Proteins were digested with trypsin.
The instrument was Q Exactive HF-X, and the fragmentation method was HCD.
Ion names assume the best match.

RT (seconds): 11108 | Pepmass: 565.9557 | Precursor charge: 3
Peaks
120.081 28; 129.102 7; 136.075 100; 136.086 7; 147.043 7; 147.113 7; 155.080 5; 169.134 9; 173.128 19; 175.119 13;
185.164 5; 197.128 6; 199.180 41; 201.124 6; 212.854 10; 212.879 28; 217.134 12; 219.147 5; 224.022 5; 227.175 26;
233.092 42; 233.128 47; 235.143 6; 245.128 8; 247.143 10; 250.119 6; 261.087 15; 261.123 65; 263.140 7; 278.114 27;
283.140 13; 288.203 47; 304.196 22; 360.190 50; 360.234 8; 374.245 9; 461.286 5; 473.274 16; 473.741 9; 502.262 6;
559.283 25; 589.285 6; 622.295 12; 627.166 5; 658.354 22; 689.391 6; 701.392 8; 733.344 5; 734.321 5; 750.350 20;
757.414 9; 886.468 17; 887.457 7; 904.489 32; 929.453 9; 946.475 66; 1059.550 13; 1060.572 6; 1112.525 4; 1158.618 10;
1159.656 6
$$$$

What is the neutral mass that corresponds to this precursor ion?
1694.845 Da, which is the difference m/z − 1.00728 multiplied by 3.

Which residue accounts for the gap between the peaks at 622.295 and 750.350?
The observed gap, 128.055, agrees with the residue mass of glutamine (Q), 128.059.

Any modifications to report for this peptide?
Yes. To be listed: carboxymethylation on C10.

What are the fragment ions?
y1 (175.119), y3 (360.234), y4 (461.286), y5 (622.295), y6 (750.350), y8 (946.475), y8^2 (473.741), y9 (1059.550), y10 (1158.618), b2 (278.114), y8-NH3 (929.453), b2-NH3 (261.087), b6-NH3 (733.344), a2 (250.119), int PYV (360.190), int PYVL (473.274), Imm-Y (136.075)

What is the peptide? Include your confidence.
YNPYVLPVQC(cm)TGKR
Confidence: firm
Runners-up: none found

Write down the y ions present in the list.
y1, y3, y4, y5, y6, y8, y9 and y10.

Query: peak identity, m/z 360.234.
The signal at m/z 360.234 is annotated y3: the last 3 residues (GKR), charge 1+.